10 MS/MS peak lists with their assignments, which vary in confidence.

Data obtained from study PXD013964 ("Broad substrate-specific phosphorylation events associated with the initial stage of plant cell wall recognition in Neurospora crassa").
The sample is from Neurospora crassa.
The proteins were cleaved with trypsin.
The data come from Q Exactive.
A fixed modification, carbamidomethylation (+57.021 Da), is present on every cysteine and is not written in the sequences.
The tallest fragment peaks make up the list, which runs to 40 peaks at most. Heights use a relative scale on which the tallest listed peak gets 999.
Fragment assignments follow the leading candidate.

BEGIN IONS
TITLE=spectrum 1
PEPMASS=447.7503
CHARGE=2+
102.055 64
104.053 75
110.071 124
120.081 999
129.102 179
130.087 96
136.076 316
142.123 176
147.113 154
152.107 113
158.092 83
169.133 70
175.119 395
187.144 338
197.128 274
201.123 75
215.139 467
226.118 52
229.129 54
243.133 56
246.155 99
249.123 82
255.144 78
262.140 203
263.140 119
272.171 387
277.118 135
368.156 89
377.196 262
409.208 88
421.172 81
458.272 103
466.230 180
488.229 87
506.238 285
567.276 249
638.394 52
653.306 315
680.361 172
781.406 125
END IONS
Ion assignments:
* 147.11 = y1 +K
* 262.14 = y2 +D
* 409.21 = y3 +F
* 466.23 = y4 +G
* 567.28 = y5 +T
* 680.36 = y6 +L
* 781.41 = y7 +T
* 215.14 = b2 +LT
* 129.10 = y1-H2O
* 130.09 = y1-NH3
* 197.13 = b2-H2O
* 187.14 = a2
* 421.17 = internal-TGFD
* 120.08 = imm(F)
First choice: LTLTGFDK
Conf.: 0.99
Other contenders: none close

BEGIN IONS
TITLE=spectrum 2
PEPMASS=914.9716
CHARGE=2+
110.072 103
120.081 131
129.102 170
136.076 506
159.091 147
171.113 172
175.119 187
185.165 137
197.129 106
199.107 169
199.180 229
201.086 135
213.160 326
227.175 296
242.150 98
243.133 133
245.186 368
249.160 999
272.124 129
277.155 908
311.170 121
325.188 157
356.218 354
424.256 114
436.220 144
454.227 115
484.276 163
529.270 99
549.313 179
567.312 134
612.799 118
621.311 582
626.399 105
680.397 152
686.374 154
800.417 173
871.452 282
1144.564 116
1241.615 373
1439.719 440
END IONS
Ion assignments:
* 175.12 = y1 +R
* 549.31 = y5
* 686.37 = y6 +H
* 800.42 = y7 +N
* 871.45 = y8 +A
* 529.27 = y9 2+ +W
* 1144.56 = y10 +S
* 1241.62 = y11 +P
* 621.31 = y11 2+
* 1439.72 = y13 +PT
* 277.16 = b2 +IY
* 612.80 = y11-NH3 2+
* 249.16 = a2
* 171.11 = internal-AV
* 199.11 = internal-PT
* 110.07 = imm(H)
* 120.08 = imm(F)
* 136.08 = imm(Y)
* 159.09 = imm(W)
First choice: IYIPTPSWANHGAVFR
Conf.: 0.90
Other contenders: none close

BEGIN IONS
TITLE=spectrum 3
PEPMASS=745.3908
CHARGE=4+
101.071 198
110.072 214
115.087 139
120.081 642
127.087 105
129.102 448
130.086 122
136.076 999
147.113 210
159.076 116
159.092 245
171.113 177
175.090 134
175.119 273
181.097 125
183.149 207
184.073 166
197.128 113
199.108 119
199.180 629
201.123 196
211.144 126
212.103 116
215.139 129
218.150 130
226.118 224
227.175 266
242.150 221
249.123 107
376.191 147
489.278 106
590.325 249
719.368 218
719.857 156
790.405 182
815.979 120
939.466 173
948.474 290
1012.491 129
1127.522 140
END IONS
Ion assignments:
* 147.11 = y1 +K
* 1012.49 = y9
* 1127.52 = y10 +D
* 719.86 = y13 2+ +PTL
* 227.18 = b2 +LL
* 129.10 = y1-H2O
* 130.09 = y1-NH3
* 199.18 = a2
* 101.07 = imm(Q)
* 110.07 = imm(H)
* 136.08 = imm(Y)
* 159.09 = imm(W)
First choice: LLSWITHSQVYVLPTLDGSATEEYKK
Conf.: 0.60
Other contenders: none close

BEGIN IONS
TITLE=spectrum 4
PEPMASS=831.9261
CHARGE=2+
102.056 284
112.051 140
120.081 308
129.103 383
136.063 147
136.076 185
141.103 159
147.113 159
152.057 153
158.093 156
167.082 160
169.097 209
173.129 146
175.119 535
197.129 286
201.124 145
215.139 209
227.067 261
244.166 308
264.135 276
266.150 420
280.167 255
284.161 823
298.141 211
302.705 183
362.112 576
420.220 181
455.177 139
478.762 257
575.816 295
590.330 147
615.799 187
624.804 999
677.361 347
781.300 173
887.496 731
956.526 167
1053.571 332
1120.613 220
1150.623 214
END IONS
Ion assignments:
* 175.12 = y1 +R
* 420.22 = y4 +ASS
* 590.33 = y6 +AV
* 677.36 = y7 +S
* 887.50 = y9 +PL
* 624.80 = y12 2+ +PPS(ph)
* 215.14 = b2 +LT
* 158.09 = y1-NH3
* 956.53 = y10-H3PO4
* 478.76 = y10-H3PO4 2+
* 1053.57 = y11-H3PO4
* 1150.62 = y12-H3PO4
* 575.82 = y12-H3PO4 2+
* 615.80 = y12-H2O 2+
* 197.13 = b2-H2O
* 284.16 = b3-H2O
* 173.13 = internal-SL-CO
* 201.12 = internal-SL
* 362.11 = internal-PPS(ph)
First choice: LTSLPPS(ph)PLSAVASSR
Conf.: 0.99
Other contenders: none close

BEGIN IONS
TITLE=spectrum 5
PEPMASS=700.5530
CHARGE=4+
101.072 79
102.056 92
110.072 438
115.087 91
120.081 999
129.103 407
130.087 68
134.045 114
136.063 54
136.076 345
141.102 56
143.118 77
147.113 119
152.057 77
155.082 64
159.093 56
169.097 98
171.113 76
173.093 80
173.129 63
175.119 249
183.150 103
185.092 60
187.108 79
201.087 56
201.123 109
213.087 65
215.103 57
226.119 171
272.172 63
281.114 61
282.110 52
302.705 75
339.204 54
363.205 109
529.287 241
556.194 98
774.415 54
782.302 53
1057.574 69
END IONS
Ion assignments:
* 175.12 = y1 +R
* 272.17 = y2 +P
* 226.12 = b2 +QP
* 101.07 = a1
* 102.06 = imm(E)
* 110.07 = imm(H)
* 159.09 = imm(W)
First choice: QPS(ph)PDPWAAEHSHTPHNDDNITPR
Conf.: 0.25
Other contenders: QPSPDPWAAEHSHT(ph)PHNDDNITPR (0.15); QPSPDPWAAEHSHTPHNDDNIT(ph)PR (0.15); QPSPDPWAAEHS(ph)HTPHNDDNITPR (0.05)
Too few site-determining ions to place the modification firmly.

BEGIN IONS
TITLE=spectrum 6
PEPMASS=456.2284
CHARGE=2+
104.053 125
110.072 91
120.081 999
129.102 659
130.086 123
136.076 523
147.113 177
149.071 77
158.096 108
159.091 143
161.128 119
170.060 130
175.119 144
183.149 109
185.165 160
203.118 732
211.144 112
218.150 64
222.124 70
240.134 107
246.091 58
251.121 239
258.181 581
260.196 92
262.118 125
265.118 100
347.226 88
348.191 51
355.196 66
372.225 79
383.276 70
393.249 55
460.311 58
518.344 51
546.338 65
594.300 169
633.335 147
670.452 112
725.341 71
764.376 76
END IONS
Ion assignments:
* 147.11 = y1 +K
* 260.20 = y2 +I
* 129.10 = y1-H2O
* 130.09 = y1-NH3
* 265.12 = a2
* 104.05 = imm(M)
* 136.08 = imm(Y)
First choice: YELDMIK
Conf.: 0.85
Other contenders: none close

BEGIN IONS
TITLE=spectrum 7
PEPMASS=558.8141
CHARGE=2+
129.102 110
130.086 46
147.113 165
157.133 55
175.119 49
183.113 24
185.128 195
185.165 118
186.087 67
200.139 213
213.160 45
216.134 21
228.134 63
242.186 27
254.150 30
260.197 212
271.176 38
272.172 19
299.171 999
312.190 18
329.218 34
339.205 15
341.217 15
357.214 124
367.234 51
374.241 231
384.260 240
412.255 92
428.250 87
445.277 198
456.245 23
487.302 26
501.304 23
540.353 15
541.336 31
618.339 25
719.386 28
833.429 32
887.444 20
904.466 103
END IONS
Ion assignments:
* 175.12 = y1 +R
* 487.30 = y4 +LAQ
* 618.34 = y5 +M
* 719.39 = y6 +T
* 833.43 = y7 +N
* 904.47 = y8 +A
* 213.16 = b2 +LV
* 887.44 = y8-NH3
* 185.17 = a2
First choice: LVANTMLAQR
Conf.: 0.90
Other contenders: none close

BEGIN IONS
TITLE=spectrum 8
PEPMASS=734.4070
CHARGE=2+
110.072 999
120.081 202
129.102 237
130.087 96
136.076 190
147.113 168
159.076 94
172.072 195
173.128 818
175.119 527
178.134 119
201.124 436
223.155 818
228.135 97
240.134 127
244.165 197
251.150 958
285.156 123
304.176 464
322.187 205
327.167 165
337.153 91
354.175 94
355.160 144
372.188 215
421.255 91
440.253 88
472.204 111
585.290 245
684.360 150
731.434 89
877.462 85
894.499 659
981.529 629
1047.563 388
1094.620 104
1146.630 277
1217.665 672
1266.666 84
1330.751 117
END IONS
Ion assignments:
* 175.12 = y1 +R
* 731.43 = y7
* 1047.56 = y10 +GMQ
* 1146.63 = y11 +V
* 1217.67 = y12 +A
* 1330.75 = y13 +L
* 251.15 = b2 +HL
* 322.19 = b3 +A
* 421.26 = b4 +V
* 304.18 = b3-H2O
* 223.16 = a2
* 173.13 = internal-LS-CO
* 201.12 = internal-LS
* 228.14 = internal-AVG
* 372.19 = internal-QSGV
* 110.07 = imm(H)
First choice: HLAVGMQSGVLSLR
Conf.: 0.90
Other contenders: none close

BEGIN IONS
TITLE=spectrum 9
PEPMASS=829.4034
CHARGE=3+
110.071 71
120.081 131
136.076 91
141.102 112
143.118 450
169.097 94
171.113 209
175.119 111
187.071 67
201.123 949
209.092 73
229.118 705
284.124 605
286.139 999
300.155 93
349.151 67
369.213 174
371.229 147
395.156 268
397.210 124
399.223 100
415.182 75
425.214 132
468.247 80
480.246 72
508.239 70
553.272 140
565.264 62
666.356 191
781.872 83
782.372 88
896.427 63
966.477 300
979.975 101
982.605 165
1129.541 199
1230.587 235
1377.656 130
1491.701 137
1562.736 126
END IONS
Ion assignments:
* 175.12 = y1 +R
* 425.21 = y3 +SY
* 553.27 = y4 +Q
* 666.36 = y5 +L
* 966.48 = y7 +HY
* 1129.54 = y8 +Y
* 1230.59 = y9 +T
* 1377.66 = y10 +F
* 1491.70 = y11 +N
* 1562.74 = y12 +A
* 781.87 = y12 2+
* 979.98 = y16 2+
* 229.12 = b2 +DL
* 286.14 = b3 +G
* 399.22 = b4 +I
* 201.12 = a2
* 371.23 = a4
* 141.10 = internal-PA-CO
* 143.12 = internal-LG-CO
* 169.10 = internal-PA
* 171.11 = internal-LG
* 187.07 = internal-AD
* 284.12 = internal-PAD
* 300.16 = internal-GIE
* 397.21 = internal-GIEP
* 468.25 = internal-PADIA
* 110.07 = imm(H)
* 120.08 = imm(F)
* 136.08 = imm(Y)
* 782.37 = y12 2+ isotope
First choice: DLGIEPADIANFTYHYLQSYR
Conf.: 0.99
Other contenders: none close

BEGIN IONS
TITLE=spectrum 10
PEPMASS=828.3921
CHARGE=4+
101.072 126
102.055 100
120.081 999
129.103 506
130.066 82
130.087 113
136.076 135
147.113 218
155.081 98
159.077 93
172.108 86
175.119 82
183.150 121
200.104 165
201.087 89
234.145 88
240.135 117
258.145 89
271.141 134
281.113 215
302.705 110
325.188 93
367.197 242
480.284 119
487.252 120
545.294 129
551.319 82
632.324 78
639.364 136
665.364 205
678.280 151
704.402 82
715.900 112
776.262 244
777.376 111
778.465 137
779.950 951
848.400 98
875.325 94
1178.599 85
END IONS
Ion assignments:
* 147.11 = y1 +K
* 200.10 = b2 +QA
* 271.14 = b3 +A
* 129.10 = y1-H2O
* 130.09 = y1-NH3
* 258.15 = y2-NH3
* 487.25 = y4-H3PO4
* 367.20 = b4-NH3
* 101.07 = a1
* 172.11 = a2
* 102.06 = imm(E)
First choice: QAALSWGATEGQAELKDEQAAEEIAKT(ph)EQK
Conf.: 0.35
Other contenders: QAALS(ph)WGATEGQAELKDEQAAEEIAKTEQK (0.15); QAALSWGAT(ph)EGQAELKDEQAAEEIAKTEQK (0.10)
Too few site-determining ions to place the modification firmly.